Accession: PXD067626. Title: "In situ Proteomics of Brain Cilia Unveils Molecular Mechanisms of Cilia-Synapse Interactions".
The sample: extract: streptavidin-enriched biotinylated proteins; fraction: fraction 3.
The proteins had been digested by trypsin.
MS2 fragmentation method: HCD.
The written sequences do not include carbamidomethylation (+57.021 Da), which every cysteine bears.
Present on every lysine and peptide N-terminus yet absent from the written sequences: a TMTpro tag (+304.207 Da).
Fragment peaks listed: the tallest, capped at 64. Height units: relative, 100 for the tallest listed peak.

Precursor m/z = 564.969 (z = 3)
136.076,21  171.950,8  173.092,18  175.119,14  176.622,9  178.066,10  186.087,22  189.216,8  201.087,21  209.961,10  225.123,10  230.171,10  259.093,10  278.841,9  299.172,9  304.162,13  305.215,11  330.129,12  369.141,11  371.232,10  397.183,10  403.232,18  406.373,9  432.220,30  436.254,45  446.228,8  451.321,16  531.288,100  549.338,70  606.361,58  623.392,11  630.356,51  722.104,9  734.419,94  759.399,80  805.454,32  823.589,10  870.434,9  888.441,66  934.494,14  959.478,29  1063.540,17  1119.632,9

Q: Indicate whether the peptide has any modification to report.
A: Negative.

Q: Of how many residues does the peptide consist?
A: It contains 12 residues.

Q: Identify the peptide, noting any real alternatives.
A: MLGQAEEVVQER
Confidence: almost certain

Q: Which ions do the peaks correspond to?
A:
173.09	internal-AE-CO
175.12	y1
186.09	internal-GQ
201.09	internal-AE
259.09	internal-EE
299.17	internal-LGQ
304.16	y2
305.22	whole tag
330.13	internal-AEE
432.22	y3
436.25	b1
531.29	y4
549.34	b2
606.36	b3
630.36	y5
734.42	b4
759.40	y6
805.45	b5
870.43	y7-H2O
888.44	y7
934.49	b6
959.48	y8
1063.54	b7